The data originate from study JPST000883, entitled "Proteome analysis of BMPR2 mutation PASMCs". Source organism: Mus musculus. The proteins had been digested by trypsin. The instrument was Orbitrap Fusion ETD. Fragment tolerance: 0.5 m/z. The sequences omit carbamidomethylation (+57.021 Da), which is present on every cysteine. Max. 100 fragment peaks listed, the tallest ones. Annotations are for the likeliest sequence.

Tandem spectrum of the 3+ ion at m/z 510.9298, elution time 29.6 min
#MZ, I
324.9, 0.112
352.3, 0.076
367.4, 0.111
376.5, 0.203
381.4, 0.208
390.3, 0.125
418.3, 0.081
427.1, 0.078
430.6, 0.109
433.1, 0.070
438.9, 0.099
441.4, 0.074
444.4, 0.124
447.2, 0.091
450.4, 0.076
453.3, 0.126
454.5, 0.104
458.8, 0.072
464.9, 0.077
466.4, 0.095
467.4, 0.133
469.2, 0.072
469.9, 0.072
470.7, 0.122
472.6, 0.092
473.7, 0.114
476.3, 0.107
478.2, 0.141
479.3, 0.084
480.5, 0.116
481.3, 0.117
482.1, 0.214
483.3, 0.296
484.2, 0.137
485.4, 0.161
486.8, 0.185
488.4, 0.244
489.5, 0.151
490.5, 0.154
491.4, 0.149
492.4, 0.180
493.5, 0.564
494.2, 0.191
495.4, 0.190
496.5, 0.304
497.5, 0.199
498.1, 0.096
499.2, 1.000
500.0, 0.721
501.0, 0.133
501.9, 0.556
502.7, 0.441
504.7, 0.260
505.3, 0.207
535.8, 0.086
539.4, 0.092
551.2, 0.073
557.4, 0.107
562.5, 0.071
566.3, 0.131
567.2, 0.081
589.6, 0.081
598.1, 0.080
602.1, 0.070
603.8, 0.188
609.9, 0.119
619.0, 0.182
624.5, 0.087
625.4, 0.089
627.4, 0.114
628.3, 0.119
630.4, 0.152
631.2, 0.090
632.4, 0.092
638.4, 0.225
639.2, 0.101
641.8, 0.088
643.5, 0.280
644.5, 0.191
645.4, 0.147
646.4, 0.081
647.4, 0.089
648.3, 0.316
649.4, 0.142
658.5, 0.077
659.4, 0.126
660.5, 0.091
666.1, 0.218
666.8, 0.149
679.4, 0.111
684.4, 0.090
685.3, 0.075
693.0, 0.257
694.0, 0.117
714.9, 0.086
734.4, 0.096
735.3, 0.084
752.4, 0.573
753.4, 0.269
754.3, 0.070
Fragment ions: 551.2 -> y4, 638.4 -> y5, 639.2 -> y5 13C, 648.3 -> b5, 649.4 -> b5 13C, 693.0 -> b11(2+), 752.4 -> y6, 753.4 -> y6 13C
Suggested sequence: RLYQSMNSQYLK, firm
Mods: none
Molecular formula: C67H107N19O20S
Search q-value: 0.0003
Residues the ladder does not order: R1-S5, Q9-L11